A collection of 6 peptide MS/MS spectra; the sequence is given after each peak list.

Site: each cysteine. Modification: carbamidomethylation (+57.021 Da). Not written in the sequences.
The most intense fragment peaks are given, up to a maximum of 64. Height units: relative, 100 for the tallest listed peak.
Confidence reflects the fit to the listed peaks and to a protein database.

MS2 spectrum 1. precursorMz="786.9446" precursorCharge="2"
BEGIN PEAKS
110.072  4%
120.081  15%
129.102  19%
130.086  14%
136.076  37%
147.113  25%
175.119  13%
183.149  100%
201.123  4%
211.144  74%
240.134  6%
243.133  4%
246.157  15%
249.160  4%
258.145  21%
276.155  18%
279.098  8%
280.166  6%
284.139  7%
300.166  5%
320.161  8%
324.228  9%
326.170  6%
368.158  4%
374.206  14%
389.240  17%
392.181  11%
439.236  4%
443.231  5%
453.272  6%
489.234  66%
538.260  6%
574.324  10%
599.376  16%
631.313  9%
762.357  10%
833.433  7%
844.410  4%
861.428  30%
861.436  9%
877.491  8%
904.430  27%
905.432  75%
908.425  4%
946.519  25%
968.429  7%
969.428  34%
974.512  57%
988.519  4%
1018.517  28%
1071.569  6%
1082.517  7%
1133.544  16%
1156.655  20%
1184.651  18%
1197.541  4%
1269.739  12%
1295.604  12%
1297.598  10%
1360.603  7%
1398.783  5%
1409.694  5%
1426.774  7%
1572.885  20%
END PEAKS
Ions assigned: 147.113 (y1) | 276.155 (y2) | 389.240 (y3) | 599.376 (y5) | 631.313 (b5) | 762.357 (b6) | 861.428 (b7) | 974.512 (b8) | 1071.569 (b9) | 1184.651 (b10) | 1426.774 (b12) | 129.102 (y1-H2O) | 130.086 (y1-NH3) | 258.145 (y2-H2O) | 1398.783 (y12-H2O) | 844.410 (b7-NH3) | 833.433 (a7) | 946.519 (a8) | 1156.655 (a10) | 1572.885 (precursor) | 324.228 (internal IPI) | 453.272 (internal PILE) | 120.081 (imm. F)
Suggested sequence: RPTFEMVIPILEK
Posterior probability: 99%
Close rivals: none in contention
Molecular formula: C73H121N17O19S | Explained intensity: 35%

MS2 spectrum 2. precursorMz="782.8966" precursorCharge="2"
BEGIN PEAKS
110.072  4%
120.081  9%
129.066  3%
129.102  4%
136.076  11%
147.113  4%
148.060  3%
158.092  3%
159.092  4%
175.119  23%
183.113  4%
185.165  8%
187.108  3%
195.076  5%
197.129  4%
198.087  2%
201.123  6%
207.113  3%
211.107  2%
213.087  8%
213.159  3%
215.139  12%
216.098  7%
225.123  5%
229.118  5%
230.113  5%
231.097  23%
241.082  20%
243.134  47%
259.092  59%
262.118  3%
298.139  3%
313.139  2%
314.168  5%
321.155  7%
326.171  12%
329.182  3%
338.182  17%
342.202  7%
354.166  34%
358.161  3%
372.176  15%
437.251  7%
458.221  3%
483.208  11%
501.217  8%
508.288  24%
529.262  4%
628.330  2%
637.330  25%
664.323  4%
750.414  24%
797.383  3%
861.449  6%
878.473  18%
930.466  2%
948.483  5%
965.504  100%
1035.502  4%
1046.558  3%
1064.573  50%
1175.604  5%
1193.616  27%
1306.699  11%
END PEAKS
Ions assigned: 175.119 (y1) | 338.182 (y2) | 437.251 (y3) | 508.288 (y4) | 637.330 (y5) | 750.414 (y6) | 878.473 (y7) | 965.504 (y8) | 1064.573 (y9) | 1193.616 (y10) | 1306.699 (y11) | 259.092 (b2) | 372.176 (b3) | 501.217 (b4) | 158.092 (y1-NH3) | 321.155 (y2-NH3) | 861.449 (y7-NH3) | 948.483 (y8-NH3) | 1046.558 (y9-H2O) | 1175.604 (y10-H2O) | 241.082 (b2-H2O) | 354.166 (b3-H2O) | 483.208 (b4-H2O) | 231.097 (a2) | 187.108 (internal VS) | 198.087 (internal SQ-H2O) | 201.123 (internal EV-CO) | 211.107 (internal EV-H2O) | 215.139 (internal EL-CO) | 216.098 (internal SQ) | 225.123 (internal EL-H2O) | 229.118 (internal EV) | 243.134 (internal EL) | 314.168 (internal IEA) | 329.182 (internal SQI) | 342.202 (internal LEV) | 458.221 (internal SQIE) | 136.076 (imm. Y)
Suggested sequence: EELEVSQIEAVYR
Posterior probability: 99%
Close rivals: none in contention
Molecular formula: C68H109N17O25 | Explained intensity: 85%

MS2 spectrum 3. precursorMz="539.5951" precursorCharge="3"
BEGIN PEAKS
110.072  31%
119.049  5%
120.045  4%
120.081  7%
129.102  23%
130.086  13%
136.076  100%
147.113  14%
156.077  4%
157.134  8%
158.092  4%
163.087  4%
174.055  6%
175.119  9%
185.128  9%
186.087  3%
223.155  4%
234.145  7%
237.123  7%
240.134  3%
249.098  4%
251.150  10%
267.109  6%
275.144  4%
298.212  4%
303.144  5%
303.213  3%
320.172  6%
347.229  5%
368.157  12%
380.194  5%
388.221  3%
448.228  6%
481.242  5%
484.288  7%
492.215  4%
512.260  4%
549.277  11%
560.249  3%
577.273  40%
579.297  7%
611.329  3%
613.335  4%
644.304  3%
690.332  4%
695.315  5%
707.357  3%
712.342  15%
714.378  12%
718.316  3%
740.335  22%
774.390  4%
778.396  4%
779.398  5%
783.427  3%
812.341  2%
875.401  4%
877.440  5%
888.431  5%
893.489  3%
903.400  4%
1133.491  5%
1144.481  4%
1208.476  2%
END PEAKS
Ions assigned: 147.113 (y1) | 234.145 (y2) | 347.229 (y3) | 484.288 (y4) | 613.335 (y5) | 714.378 (y6) | 877.440 (y7) | 320.172 (b2) | 448.228 (b3) | 577.273 (b4) | 740.335 (b5) | 903.400 (b6) | 1133.491 (b8) | 129.102 (y1-H2O) | 130.086 (y1-NH3) | 303.144 (b2-NH3) | 560.249 (b4-NH3) | 549.277 (a4) | 712.342 (a5) | 875.401 (a6) | 223.155 (internal HL-CO) | 249.098 (internal EH-H2O) | 251.150 (internal HL) | 267.109 (internal EH) | 368.157 (internal TEH) | 380.194 (internal EHL) | 481.242 (internal TEHL) | 110.072 (imm. H) | 136.076 (imm. Y)
Suggested sequence: YRQEYYTEHLSK
Posterior probability: 99%
Close rivals: none in contention
Molecular formula: C73H105N19O23 | Explained intensity: 72%

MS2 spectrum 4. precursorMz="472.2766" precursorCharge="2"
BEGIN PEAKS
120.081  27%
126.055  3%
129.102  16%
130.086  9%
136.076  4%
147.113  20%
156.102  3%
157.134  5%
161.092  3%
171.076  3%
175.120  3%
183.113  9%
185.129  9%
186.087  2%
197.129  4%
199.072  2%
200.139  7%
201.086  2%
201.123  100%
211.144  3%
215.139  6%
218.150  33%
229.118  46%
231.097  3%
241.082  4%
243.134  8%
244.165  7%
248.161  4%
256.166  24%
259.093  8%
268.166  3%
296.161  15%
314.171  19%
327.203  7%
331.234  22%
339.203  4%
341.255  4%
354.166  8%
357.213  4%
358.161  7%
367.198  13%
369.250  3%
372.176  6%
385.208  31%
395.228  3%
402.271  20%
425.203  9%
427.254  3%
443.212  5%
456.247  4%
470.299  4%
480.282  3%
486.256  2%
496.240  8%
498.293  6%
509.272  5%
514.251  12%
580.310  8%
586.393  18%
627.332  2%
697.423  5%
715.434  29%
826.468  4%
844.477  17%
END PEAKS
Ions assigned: 147.113 (y1) | 218.150 (y2) | 331.234 (y3) | 402.271 (y4) | 586.393 (y6) | 715.434 (y7) | 844.477 (y8) | 229.118 (b2) | 358.161 (b3) | 129.102 (y1-H2O) | 130.086 (y1-NH3) | 200.139 (y2-H2O) | 697.423 (y7-H2O) | 826.468 (y8-H2O) | 201.123 (a2) | 157.134 (internal LA-CO) | 185.129 (internal LA) | 215.139 (internal EL-CO) | 231.097 (internal EE-CO) | 241.082 (internal EE-H2O) | 243.134 (internal EL) | 256.166 (internal LAA) | 259.093 (internal EE) | 296.161 (internal ELA-H2O) | 314.171 (internal ELA) | 327.203 (internal AAIA) | 354.166 (internal EEL-H2O) | 369.250 (internal LAAI) | 372.176 (internal EEL) | 385.208 (internal ELAA) | 443.212 (internal EELA)
Suggested sequence: VEELAAIAK
Posterior probability: 99%
Close rivals: none in contention
Molecular formula: C42H74N10O14 | Explained intensity: 74%

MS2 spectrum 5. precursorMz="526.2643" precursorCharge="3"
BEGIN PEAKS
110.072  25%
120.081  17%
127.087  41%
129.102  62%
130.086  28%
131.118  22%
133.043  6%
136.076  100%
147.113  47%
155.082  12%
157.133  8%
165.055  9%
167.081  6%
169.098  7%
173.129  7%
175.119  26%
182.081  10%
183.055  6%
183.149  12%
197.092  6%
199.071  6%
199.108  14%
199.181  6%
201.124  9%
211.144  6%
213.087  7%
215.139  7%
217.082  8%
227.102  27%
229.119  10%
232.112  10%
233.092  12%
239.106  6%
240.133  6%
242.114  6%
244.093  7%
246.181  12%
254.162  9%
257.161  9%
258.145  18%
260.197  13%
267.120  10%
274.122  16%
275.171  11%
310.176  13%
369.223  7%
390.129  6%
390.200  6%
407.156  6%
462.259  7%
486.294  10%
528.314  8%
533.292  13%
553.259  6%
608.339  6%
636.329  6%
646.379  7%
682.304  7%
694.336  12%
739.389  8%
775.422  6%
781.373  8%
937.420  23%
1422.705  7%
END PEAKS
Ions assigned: 147.113 (y1) | 260.197 (y2) | 486.294 (y4) | 1422.705 (y12) | 155.082 (b2) | 636.329 (b6) | 129.102 (y1-H2O) | 130.086 (y1-NH3) | 127.087 (a2)
Suggested sequence: GPPRPMPDENPELK
Posterior probability: 90%
Close rivals: none in contention
Molecular formula: C68H109N19O22S | Explained intensity: 26%

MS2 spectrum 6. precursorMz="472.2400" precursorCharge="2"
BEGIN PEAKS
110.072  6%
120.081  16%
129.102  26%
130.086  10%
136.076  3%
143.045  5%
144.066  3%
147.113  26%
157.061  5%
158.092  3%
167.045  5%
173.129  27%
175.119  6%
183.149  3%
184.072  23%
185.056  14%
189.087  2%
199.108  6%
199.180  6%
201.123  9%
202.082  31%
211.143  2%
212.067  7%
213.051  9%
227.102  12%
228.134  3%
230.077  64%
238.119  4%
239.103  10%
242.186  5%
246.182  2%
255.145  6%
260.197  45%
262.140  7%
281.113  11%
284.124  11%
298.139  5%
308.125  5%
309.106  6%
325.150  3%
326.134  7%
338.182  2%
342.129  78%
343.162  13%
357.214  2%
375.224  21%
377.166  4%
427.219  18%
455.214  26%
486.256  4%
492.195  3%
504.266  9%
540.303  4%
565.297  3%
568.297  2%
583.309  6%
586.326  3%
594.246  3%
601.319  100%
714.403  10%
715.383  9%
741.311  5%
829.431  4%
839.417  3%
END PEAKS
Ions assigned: 147.113 (y1) | 260.197 (y2) | 375.224 (y3) | 504.266 (y4) | 601.319 (y5) | 714.403 (y6) | 829.431 (y7) | 230.077 (b2) | 343.162 (b3) | 129.102 (y1-H2O) | 130.086 (y1-NH3) | 242.186 (y2-H2O) | 357.214 (y3-H2O) | 486.256 (y4-H2O) | 583.309 (y5-H2O) | 212.067 (b2-H2O) | 213.051 (b2-NH3) | 325.150 (b3-H2O) | 326.134 (b3-NH3) | 202.082 (a2) | 183.149 (internal LP-CO) | 199.108 (internal PE-CO) | 211.143 (internal LP) | 227.102 (internal PE) | 342.129 (internal PED) | 455.214 (internal DLPE)
Suggested sequence: NDLPEDLK
Posterior probability: 99%
Close rivals: none in contention
Molecular formula: C40H66N10O16 | Explained intensity: 66%

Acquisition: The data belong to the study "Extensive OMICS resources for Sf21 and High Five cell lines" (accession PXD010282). The study's record names Spodoptera frugiperda and Trichoplusia ni. For digestion, trypsin was used. These are deconvoluted peaks, so an ion of higher charge, the precursor included, can appear at its 1+ m/z.